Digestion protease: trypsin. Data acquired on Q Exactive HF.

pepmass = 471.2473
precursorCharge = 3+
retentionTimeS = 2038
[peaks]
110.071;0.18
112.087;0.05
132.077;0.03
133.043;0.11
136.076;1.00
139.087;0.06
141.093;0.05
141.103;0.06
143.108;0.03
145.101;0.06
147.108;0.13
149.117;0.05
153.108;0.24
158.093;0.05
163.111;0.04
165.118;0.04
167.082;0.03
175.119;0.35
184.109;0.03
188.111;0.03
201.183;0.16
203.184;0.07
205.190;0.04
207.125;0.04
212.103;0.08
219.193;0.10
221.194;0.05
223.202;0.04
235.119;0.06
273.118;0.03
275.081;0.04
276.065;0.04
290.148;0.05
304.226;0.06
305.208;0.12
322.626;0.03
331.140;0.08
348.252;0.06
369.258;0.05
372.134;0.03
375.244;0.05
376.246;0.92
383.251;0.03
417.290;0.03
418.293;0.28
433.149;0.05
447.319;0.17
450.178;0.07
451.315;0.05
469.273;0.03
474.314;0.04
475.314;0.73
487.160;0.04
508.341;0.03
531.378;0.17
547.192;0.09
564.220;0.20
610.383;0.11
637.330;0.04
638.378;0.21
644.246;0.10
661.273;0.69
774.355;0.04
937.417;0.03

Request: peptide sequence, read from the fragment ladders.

The precursor sits at m/z 471.2473 with charge 3+, so the neutral mass is 1410.720 Da.

Reading the y ions from the C-terminus, with water plus a proton (19.018) as the start:
y1 175.119: +156.101 = R
y2 290.148: +115.029 = D
y3 450.178: +160.030 = C(+57.02)
y4 564.220: +114.042 = N
y5 661.273: +97.053 = P
y6 774.355: +113.082 = L/I
y7 937.417: +163.062 = Y
Remaining mass between the last y ion and MH+: 474.31 = perhaps A + V, or G + L/I, after taking off the terminal +304.21 (order unknown)

b ladder, read from the N-terminal end, beginning with a proton (1.007):
b1 376.246: +375.239 = A with the terminal +304.21
b2 475.314: +99.068 = V
b3 638.378: +163.064 = Y

The matched sequence, (+304.21)-AVYLPNC(+57.02)DR, has a theoretical mass of 1410.723 Da. The steps do not tell L from I, so the letters chosen there are not shown by the ladders.

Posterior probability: 0.99
Fragment annotation:
175.119	y(1)
290.148	y(2)
450.178	y(3)
564.220	y(4)
661.273	y(5)
331.140	y(5)++
774.355	y(6)
937.417	y(7)
376.246	b(1)
475.314	b(2)
638.378	b(3)
158.093	y(1)-NH3
273.118	y(2)-NH3
433.149	y(3)-NH3
547.192	y(4)-NH3
644.246	y(5)-NH3
322.626	y(5)-NH3++
348.252	a(1)
447.319	a(2)
610.383	a(3)
184.109	int PN-CO
212.103	int PN
275.081	int NC(+57.02)
276.065	int C(+57.02)D
372.134	int PNC(+57.02)
487.160	int PNC(+57.02)D
112.087	imm R-NH3
133.043	imm C(cam)
136.076	imm Y